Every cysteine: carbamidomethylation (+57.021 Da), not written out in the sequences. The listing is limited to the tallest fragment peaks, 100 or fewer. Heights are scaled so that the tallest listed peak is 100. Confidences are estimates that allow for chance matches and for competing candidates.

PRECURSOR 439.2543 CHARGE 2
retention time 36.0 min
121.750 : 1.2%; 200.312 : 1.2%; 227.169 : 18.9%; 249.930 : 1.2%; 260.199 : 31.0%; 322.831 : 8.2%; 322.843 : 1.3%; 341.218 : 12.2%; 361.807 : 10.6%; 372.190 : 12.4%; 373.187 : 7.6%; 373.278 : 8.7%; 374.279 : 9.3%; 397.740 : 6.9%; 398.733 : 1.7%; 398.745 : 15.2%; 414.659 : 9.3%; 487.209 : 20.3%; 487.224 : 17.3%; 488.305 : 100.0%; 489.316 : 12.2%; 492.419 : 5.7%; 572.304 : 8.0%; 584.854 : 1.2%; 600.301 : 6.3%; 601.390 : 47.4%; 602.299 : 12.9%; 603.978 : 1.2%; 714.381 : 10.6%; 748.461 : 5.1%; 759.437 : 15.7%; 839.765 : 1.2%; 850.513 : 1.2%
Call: EFLDLIK
Assignment confidence: more likely than not
Not ruled out: EFIDIIK, less likely
I/L variants: identical fragment masses.
Precursor neutral mass: 876.494 Da
Interpreted peaks (top candidate):
260.20 y2
373.28 y3
488.31 y4
601.39 y5
748.46 y6
372.19 b3-H2O
487.22 b4-H2O
600.30 b5-H2O

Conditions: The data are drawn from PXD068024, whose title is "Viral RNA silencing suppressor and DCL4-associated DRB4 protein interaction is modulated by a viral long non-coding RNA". The sample analysed here came from Nicotiana benthamiana. Conditions of this sample: material: leaf; treatment: TurboID-EYFP-p14 (bait); extract: streptavidin enrichment of biotinylated proteins; dose: 200 µM biotin; time: 40 h post-infiltration plus 6 h biotin; method: timsTOF Pro 2, DDA. Protein cleavage by trypsin.